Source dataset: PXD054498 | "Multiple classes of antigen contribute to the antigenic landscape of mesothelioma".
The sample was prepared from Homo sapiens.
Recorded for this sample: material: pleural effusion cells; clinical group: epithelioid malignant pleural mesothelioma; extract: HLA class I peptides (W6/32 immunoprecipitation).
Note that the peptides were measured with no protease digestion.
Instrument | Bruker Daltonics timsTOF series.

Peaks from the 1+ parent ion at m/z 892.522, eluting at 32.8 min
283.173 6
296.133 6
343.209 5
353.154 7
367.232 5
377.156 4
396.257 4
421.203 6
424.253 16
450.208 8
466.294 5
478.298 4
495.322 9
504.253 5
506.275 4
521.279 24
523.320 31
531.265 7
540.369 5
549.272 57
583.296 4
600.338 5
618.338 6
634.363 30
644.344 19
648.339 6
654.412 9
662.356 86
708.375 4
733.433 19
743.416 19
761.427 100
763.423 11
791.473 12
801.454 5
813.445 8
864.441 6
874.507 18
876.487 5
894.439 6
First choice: THGGPVLVI (confidence 99%)
Mods: none
Calculated monoisotopic mass: 891.5178 Da
Intensity explained: 72%
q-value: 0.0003
Protein match: Macrophage colony-stimulating factor 1 receptor (CSF1R, P07333)
Residues whose order the peaks leave open: none
Fragment ions:
283.173 6 n/a
296.133 6 b3
343.209 5 n/a
353.154 7 b4
367.232 5 internal GPVL
377.156 4 n/a
396.257 4 n/a
421.203 6 n/a
424.253 16 n/a
450.208 8 b5
466.294 5 n/a
478.298 4 n/a
495.322 9 n/a
504.253 5 n/a
506.275 4 n/a
521.279 24 a6
523.320 31 n/a
531.265 7 b6-18
540.369 5 y5
549.272 57 b6
583.296 4 n/a
600.338 5 n/a
618.338 6 n/a
634.363 30 a7
644.344 19 b7-18
648.339 6 n/a
654.412 9 y7
662.356 86 b7
708.375 4 n/a
733.433 19 a8
743.416 19 b8-18
761.427 100 b8
763.423 11 n/a
791.473 12 y8
801.454 5 n/a
813.445 8 n/a
864.441 6 n/a
874.507 18 p-18
876.487 5 n/a
894.439 6 n/a